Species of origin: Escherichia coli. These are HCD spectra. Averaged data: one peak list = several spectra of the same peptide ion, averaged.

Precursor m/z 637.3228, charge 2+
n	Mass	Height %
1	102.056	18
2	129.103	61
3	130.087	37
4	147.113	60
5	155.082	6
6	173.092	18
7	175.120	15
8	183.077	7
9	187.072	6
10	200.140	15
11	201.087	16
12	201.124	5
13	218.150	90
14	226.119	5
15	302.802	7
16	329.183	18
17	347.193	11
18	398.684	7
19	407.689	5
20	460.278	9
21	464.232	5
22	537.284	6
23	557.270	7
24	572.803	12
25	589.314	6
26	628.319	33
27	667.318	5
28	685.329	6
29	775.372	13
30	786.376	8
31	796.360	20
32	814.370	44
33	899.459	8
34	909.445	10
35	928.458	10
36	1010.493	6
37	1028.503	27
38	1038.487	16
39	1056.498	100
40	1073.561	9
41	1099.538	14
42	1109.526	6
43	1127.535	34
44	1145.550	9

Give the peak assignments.
147.113 -> y1+ +K, 218.150 -> y2+ +A, 347.193 -> y3+ +E, 460.278 -> y4+ +L, 1073.561 -> y9+, 537.284 -> y9++, 572.803 -> y10++ +A, 201.087 -> b2+ +EA, 557.270 -> b5+ +AER, 685.329 -> b6+ +Q, 814.370 -> b7+ +E, 407.689 -> b7++, 464.232 -> b8++ +L, 1056.498 -> b9+ +E, 1127.535 -> b10+ +A, 129.103 -> y1-H2O+, 130.087 -> y1-NH3+, 200.140 -> y2-H2O+, 201.124 -> y2-NH3+, 329.183 -> y3-H2O+, 183.077 -> b2-H2O+, 667.318 -> b6-H2O+, 796.360 -> b7-H2O+, 398.684 -> b7-H2O++, 909.445 -> b8-H2O+, 1038.487 -> b9-H2O+, 1109.526 -> b10-H2O+, 102.056 -> a1+, 173.092 -> a2+, 786.376 -> a7+, 1028.503 -> a9+, 1099.538 -> a10+, 628.319 -> precursor-H2O++

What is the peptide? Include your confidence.
EAAERQELEAK
How sure: 99%

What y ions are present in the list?
y1, y2, y3, y4, y9 and y10.